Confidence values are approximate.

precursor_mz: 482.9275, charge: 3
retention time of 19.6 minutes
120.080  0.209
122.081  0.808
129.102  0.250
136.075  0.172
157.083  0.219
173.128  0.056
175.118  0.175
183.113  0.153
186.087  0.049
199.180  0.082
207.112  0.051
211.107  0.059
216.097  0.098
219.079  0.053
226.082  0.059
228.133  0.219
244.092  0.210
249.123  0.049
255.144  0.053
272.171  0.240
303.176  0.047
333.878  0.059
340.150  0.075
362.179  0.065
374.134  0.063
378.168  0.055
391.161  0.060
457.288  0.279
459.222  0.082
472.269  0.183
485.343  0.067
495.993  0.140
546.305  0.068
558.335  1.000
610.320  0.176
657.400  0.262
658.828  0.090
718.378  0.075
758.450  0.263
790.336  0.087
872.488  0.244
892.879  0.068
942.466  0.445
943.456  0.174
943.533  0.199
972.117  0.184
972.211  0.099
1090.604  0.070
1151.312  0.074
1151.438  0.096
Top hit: LNEFANTVTGKPR
Assignment confidence: secure
Modifications: none
Elemental formula: C63H103N19O20
Calculated mass: 1445.7627 Da
Intensity explained: 53%
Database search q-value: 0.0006
From protein: TCP-1 chaperonin subunit zeta (SS50377_10827, V6LZ13)
Position in protein: 425-437
Organism: Spironucleus salmonicida
Observed mass: 1445.761 Da
Stretches of unproven order: L1-N2, G10-K11
Peak labels: {"558.335": "y5", "457.288": "y4", "758.450": "y7", "657.400": "y6", "872.488": "y8", "272.171": "y2", "228.133": "b2", "244.092": "internal NE", "120.080": "F immonium", "943.533": "y9", "472.269": "y9^2", "610.320": "y11^2", "175.118": "y1", "216.097": "internal NT", "658.828": "y12-17^2", "340.150": "b3-17", "1090.604": "y10", "391.161": "internal NEF", "211.107": "b2-17", "226.082": "internal NE-18", "255.144": "y2-17", "186.087": "internal AN"}

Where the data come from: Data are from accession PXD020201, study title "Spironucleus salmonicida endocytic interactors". Organism of origin: Spironucleus salmonicida. Native anti-HA co-immunoprecipitation from wild-type and HA-CHC transgenic S. salmonicida trophozoites without cross-linking; SDS-PAGE, Instant blue staining, in-gel trypsin digestion; label-free LC-MS/MS on Orbitrap Fusion Lumos; Scaffold spectral-count filtering. Conditions of this sample: extract: native anti-HA co-immunoprecipitation eluate. The digesting enzyme was trypsin. Source instrument: Orbitrap Fusion Lumos.